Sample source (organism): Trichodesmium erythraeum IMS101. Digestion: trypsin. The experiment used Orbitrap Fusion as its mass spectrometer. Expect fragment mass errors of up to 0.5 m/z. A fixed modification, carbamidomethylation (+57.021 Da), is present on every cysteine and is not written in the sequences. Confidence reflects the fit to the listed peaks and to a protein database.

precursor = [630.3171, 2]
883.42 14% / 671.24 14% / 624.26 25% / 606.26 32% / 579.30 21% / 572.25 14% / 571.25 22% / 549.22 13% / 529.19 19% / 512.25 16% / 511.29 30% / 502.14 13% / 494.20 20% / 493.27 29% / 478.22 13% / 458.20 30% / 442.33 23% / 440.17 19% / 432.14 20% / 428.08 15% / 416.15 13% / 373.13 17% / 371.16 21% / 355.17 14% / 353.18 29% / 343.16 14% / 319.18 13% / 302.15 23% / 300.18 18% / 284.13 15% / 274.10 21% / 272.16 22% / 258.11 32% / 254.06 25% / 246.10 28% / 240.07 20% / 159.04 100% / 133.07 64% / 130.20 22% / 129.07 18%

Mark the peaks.
y1 133.07
y2 246.10
y3 432.14
b2 258.11
b3 371.16
b4 428.08
b5 529.19
b2-H2O 240.07
b3-H2O 353.18
b5-H2O 511.29
b6-H2O 624.26
a3 343.16
imm W 159.04

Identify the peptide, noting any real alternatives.
EQIGTIADWLN (high)

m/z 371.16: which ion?
The ion b3 accounts for m/z 371.16: the first 3 residues (EQI), charge 1+.

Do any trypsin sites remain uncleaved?
No missed cleavages.